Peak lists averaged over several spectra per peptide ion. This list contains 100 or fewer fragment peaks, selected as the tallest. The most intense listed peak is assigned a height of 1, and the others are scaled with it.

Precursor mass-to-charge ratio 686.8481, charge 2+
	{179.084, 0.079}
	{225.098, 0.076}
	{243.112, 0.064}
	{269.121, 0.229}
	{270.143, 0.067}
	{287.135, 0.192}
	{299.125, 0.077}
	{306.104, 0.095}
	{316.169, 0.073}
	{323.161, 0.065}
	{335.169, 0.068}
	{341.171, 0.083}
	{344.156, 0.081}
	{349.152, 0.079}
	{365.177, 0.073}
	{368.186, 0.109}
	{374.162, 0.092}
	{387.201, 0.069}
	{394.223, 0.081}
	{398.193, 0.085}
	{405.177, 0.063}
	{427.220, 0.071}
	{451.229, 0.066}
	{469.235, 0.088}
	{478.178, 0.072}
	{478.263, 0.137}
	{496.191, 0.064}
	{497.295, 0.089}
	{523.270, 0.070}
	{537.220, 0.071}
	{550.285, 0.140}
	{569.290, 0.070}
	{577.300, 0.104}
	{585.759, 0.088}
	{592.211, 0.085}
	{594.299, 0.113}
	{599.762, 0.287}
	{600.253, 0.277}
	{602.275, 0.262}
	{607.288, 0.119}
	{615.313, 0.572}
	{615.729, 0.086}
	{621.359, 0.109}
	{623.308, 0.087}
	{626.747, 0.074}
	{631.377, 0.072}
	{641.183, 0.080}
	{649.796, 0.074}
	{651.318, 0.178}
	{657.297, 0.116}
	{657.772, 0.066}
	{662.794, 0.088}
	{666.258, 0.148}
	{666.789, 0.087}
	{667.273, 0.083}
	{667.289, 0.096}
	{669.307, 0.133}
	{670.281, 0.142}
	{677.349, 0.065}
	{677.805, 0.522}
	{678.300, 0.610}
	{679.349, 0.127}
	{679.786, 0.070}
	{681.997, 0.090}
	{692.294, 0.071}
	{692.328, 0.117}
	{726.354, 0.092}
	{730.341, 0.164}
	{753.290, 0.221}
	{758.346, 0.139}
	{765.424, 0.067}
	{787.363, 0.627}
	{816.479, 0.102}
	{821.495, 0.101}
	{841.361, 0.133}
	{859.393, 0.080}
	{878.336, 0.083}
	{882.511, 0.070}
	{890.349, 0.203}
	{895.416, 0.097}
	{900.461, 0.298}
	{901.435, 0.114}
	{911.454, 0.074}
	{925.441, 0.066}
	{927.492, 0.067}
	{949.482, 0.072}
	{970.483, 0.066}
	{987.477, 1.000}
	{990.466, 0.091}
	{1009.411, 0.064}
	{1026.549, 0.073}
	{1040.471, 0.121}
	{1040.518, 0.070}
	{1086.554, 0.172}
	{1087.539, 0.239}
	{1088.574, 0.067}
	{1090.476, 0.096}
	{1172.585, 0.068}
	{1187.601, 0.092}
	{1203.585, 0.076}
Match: ANTVSLGN[Deamidated]HLMSK
ID confidence: 99%
Alternatives: none
Modifications: deamidation on N8
Monoisotopic mass: 1371.6817 Da
Share of listed intensity explained: 33%
Bond coverage: 10 of 12
Annotation: 269.121 b(3)-H2O | 287.135 b(3) | 365.177 y(3) | 368.186 b(4)-H2O | 478.263 y(4) | 569.290 b(6)-NH3 | 594.299 y(11)^2 | 615.313 y(5) | 651.318 y(12)^2 | 730.341 y(6) | 758.346 b(8) | 787.363 y(7) | 895.416 b(9) | 900.461 y(8) | 987.477 y(9) | 990.466 b(10)-H2O | 1086.554 y(10) | 1187.601 y(11)

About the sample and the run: This sample is of Zea mays origin. Frag. method: CID.